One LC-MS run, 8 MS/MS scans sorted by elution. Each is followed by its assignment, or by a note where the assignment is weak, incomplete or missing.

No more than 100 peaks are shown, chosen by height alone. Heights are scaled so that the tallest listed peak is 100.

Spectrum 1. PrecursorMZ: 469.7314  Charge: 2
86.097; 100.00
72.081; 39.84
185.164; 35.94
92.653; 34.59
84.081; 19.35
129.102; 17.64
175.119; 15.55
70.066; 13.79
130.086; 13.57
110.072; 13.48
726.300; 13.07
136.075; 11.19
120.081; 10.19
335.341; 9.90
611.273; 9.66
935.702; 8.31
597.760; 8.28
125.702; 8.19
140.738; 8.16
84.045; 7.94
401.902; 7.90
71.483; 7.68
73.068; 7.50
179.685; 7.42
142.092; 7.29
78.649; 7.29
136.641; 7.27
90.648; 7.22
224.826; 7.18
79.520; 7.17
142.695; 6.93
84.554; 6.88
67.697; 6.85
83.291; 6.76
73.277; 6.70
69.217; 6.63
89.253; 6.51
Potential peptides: unknown
Measured neutral mass: 937.448 Da

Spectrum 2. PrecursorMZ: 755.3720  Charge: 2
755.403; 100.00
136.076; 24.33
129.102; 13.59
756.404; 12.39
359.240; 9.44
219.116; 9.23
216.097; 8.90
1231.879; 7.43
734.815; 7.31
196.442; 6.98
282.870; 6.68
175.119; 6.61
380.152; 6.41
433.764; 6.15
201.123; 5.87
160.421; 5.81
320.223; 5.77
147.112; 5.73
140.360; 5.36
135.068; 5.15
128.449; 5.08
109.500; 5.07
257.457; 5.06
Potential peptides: none found
Measured neutral mass: 1508.729 Da

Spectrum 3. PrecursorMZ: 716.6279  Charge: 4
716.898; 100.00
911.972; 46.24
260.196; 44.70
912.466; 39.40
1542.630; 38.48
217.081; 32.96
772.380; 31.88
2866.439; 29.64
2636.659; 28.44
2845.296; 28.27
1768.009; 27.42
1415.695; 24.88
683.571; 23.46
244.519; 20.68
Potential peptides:
* SEALNKEVAVSTETLQTSRSEITEIK: 60%
Measured neutral mass: 2862.482 Da
Explained peaks: 260.20 [y2]; 911.97 [y16^2]; 217.08 [b2]; 772.38 [b7]; 912.47 [y16^2 iso1]

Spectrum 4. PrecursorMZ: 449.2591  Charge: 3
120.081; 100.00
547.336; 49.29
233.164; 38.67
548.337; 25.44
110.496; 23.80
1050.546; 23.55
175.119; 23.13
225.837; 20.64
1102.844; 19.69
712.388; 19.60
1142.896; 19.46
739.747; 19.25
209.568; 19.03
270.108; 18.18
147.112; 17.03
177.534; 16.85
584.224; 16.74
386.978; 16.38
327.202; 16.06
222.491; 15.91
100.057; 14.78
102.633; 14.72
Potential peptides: unassigned
Measured neutral mass: 1344.755 Da

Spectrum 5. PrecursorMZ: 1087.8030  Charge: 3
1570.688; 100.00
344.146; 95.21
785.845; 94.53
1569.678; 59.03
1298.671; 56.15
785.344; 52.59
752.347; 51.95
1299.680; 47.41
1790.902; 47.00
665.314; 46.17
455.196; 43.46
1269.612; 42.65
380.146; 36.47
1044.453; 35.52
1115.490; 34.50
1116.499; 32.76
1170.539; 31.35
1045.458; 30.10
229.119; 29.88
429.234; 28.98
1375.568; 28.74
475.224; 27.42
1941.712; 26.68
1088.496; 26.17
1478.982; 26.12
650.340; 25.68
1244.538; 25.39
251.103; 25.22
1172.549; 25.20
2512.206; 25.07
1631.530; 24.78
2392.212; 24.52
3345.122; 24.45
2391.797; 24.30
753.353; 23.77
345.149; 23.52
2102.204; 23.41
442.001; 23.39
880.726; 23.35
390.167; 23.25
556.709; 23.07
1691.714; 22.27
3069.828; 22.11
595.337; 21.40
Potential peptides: not identified
Measured neutral mass: 3260.387 Da

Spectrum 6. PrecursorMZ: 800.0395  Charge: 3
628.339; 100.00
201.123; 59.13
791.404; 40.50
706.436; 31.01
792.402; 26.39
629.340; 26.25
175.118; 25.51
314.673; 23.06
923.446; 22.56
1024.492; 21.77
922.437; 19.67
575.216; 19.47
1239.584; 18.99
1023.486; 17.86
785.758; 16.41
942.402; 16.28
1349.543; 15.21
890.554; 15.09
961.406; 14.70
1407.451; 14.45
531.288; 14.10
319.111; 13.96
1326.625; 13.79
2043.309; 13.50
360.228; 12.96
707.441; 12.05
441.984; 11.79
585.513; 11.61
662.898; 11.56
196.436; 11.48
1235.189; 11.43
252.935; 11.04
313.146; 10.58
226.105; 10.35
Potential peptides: no peptide assigned
Measured neutral mass: 2397.097 Da

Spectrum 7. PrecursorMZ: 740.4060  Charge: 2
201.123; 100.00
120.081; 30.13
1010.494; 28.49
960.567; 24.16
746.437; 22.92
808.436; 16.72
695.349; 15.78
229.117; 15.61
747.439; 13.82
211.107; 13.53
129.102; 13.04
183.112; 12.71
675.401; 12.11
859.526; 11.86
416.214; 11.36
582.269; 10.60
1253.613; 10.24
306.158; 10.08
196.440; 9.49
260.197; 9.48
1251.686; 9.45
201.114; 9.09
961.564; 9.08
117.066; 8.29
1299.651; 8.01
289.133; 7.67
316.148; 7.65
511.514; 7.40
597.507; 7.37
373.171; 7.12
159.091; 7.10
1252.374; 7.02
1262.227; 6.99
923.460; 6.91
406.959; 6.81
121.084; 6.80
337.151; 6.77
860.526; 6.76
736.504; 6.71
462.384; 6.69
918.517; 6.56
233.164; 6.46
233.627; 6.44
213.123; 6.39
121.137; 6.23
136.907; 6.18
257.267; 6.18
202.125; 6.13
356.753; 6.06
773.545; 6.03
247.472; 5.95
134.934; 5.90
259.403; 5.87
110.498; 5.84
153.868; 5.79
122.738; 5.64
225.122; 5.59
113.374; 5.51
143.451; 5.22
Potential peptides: unassigned
Measured neutral mass: 1478.797 Da

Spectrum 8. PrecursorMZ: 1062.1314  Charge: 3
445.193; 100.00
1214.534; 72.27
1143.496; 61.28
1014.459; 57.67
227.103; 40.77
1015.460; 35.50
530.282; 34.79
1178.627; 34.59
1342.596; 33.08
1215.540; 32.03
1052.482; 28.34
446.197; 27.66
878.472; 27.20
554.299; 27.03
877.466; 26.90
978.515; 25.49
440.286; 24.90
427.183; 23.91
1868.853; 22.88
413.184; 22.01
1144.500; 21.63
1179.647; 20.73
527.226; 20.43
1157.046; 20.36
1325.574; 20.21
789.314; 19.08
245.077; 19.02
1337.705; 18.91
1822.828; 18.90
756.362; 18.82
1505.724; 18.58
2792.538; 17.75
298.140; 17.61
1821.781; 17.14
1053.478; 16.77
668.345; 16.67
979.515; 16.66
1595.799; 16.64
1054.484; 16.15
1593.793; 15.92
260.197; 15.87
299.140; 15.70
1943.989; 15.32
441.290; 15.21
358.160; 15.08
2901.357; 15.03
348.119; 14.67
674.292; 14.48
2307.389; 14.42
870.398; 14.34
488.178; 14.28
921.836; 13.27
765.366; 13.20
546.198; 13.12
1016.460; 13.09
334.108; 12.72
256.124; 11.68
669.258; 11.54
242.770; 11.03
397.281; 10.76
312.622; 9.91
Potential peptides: unknown
Measured neutral mass: 3183.372 Da

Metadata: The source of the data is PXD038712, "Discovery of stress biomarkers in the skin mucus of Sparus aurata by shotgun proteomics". Sample origin: Sparus aurata. The sample: material: skin mucus; treatment: hypoxia. The protease used was trypsin. These spectra were measured on Q Exactive.